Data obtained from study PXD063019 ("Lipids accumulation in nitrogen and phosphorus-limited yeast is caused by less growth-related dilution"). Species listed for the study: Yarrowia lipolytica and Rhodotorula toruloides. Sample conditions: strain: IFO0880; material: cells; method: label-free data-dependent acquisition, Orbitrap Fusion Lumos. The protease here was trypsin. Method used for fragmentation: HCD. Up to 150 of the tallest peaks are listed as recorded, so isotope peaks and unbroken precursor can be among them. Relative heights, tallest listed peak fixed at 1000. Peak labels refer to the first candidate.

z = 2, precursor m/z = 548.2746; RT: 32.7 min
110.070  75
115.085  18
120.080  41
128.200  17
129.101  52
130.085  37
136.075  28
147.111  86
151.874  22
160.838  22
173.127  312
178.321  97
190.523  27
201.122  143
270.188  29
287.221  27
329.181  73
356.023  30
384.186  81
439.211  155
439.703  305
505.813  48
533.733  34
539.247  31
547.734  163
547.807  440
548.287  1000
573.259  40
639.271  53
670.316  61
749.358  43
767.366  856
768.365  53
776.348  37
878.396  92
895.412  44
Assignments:
  147.111 y1
  573.259 y5
  670.316 y6
  767.366 y7
  384.186 y7++
  895.412 y8
  201.122 b2
  329.181 b3
  129.101 y1-H2O
  130.085 y1-NH3
  749.358 y7-H2O
  878.396 y8-NH3
  439.211 y8-H2O++
  439.703 y8-NH3++
  173.127 a2
  110.070 immonium H
  768.365 y7 13C
Candidate peptides: {"SLQPPHSSDK": "99%"}
Modified residues: none | Formula: C46H74N14O17 | Theoretical neutral mass: 1094.5356 Da | Error: -0.9 ppm | Backbone bonds with an ion: 5 of 9 | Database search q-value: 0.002